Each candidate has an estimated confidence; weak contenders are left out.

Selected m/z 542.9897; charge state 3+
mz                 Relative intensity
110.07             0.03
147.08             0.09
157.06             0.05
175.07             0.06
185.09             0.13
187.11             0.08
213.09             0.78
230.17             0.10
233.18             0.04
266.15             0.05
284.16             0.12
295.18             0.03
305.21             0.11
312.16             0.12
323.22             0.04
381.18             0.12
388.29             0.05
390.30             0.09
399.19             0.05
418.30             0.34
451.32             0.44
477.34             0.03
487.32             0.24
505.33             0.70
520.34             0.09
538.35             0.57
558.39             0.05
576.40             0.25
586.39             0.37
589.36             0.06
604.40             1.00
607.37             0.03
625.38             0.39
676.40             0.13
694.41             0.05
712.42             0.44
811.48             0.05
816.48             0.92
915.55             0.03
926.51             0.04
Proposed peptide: [+304.2071]-ISVPDVSSSK[+304.2071] - firm
Molecular formula: C59[13C]14H125N13[15N]4O23
Calculated mass: 1625.9485 Da
Cleavages seen: 9 of 9
Protein match: Titin (TTN, A0A9F5I8Y1)
Residues: 2447-2456
Organism: Python bivittatus
Precursor neutral mass: 1625.947 Da
Residues whose order the peaks leave open: none
Peaks accounted for: 604.40 b3, 816.48 b5, 213.09 int. PD, 505.33 b2, 538.35 y2, 451.32 y1, 712.42 y4, 625.38 y3, 586.39 b3-H2O, 418.30 b1, 576.40 a3, 487.32 b2-H2O, 185.09 int. PD-CO, 312.16 int. VPD, 284.16 int. SVP, 305.21 intact tag, 147.08 int. SS-CO, 520.34 y2-H2O, 390.30 a1, 187.11 int. SV, 175.07 int. SS, 157.06 int. SS-H2O, 399.19 int. SVPD, 266.15 int. SVP-H2O, 811.48 y5, 694.41 y4-H2O, 926.51 y6, 607.37 y3-H2O, 915.55 b6, 477.34 a2

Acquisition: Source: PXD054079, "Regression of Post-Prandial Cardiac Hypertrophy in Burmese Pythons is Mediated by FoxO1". The sample was sourced from Python bivittatus. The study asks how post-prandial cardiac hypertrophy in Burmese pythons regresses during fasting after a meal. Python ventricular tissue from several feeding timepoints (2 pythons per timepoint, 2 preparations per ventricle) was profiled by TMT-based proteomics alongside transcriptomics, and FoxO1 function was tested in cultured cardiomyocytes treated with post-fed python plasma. Sample details: material: heart ventricle tissue; mixed: pooled feeding timepoints (TMT multiplex). Digestion enzyme: trypsin. MS instrument: Q Exactive HF-X. These are deconvoluted peaks, so an ion of higher charge, the precursor included, can appear at its 1+ m/z.